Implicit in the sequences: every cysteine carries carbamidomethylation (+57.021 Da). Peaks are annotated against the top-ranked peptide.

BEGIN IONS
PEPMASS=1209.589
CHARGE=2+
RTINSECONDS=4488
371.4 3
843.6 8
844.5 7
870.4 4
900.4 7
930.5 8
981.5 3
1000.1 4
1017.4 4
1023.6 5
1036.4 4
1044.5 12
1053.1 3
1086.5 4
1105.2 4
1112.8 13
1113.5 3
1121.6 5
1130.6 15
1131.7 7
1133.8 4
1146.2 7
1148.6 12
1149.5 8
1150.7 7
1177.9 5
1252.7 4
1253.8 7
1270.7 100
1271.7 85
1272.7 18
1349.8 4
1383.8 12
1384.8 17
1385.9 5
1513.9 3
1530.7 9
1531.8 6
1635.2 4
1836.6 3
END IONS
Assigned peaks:
371.4  y3 +VPR
843.6  y7
930.5  y8 +S
1044.5  y9 +N
1270.7  y11 +PE
1383.8  y12 +L
1530.7  y13 +F
1148.6  b9
1252.7  y11-H2O
1513.9  y13-NH3
870.4  b7-H2O
1017.4  b8-H2O
1130.6  b9-H2O
1131.7  b9-H2O isotope
1149.5  b9 isotope
1271.7  y11 isotope
1531.8  y13 isotope
Interpretation: ETSMFYEFLPENSPYLVVPR, probable
Modifications: none | Bond coverage: 7 of 19 | From protein: Calpain-like cysteine peptidase (TCDM_09423, V5BEL3) | Observed mass: 2417.163 Da | Order taken from the database: E1-E7, P10-E11, P14-V17, V18-R20

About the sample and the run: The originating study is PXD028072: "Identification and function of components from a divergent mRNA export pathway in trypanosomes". Organism of origin: Trypanosoma cruzi Dm28c. Protease used: trypsin. Data acquired on LTQ Orbitrap XL ETD. Fragment tolerance: 0.5 m/z.